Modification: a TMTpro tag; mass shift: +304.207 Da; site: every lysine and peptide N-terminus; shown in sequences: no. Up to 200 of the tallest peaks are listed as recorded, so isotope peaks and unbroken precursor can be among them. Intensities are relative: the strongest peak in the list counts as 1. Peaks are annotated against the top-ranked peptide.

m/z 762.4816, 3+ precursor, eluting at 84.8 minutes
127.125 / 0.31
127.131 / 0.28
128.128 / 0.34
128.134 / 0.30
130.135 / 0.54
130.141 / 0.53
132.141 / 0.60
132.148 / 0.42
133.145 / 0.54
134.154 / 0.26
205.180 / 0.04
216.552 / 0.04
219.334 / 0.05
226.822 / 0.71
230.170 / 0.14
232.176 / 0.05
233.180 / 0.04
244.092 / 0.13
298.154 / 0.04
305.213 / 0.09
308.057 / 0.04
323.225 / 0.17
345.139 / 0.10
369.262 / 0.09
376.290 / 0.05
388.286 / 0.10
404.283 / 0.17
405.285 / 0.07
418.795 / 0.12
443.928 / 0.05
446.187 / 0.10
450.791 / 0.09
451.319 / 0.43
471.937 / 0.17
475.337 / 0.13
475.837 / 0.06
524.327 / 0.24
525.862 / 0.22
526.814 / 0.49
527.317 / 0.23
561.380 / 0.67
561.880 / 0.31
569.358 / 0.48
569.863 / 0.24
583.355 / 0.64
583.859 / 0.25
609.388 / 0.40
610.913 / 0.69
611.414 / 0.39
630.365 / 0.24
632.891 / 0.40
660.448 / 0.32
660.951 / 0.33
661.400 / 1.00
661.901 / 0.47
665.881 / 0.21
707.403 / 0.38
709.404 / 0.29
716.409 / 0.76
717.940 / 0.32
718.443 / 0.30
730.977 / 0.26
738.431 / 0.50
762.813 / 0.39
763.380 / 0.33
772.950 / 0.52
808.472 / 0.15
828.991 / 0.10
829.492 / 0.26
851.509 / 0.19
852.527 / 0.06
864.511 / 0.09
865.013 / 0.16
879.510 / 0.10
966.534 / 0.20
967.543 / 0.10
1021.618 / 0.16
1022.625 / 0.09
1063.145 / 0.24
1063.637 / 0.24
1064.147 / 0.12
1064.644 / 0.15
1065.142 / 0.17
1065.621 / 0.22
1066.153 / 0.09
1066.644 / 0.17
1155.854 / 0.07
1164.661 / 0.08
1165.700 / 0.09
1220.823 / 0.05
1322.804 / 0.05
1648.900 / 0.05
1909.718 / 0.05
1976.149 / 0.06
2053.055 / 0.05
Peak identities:
451.319	y1
709.404	y3
808.472	y4
879.510	y5
966.534	y6
369.262	b1^2
418.795	b2^2
475.337	b3^2
525.862	b4^2
561.380	b5^2
1220.823	b6
610.913	b6^2
660.448	b7^2
305.213	whole tag
127.125	reporter ion
127.131	reporter ion
128.128	reporter ion
128.134	reporter ion
130.135	reporter ion
130.141	reporter ion
132.141	reporter ion
132.148	reporter ion
133.145	reporter ion
134.154	reporter ion
475.837	b3^2 iso1
561.880	b5^2 iso1
611.414	b6^2 iso1
660.951	b7^2 iso1
967.543	y6 iso1
Interpretation: KVLTAVVSAVEEK (99%)
Precursor mass error: +1.8 ppm
Matched intensity: 38%
Bond coverage: 11 of 12
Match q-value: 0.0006
Species: Bdellovibrio bacteriovorus
Measured neutral mass: 2284.423 Da
Residues the ladder does not order: none

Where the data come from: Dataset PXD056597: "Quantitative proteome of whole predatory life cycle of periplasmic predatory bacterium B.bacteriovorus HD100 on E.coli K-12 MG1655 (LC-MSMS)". Species: Bdellovibrio bacteriovorus HD100. Conditions of this sample: strain: HD100 and K-12 MG1655; material: cell pellet; genotype: wild type; medium: Ca/HEPES buffer. Digestion enzyme: trypsin. Spectra from Orbitrap Fusion Lumos.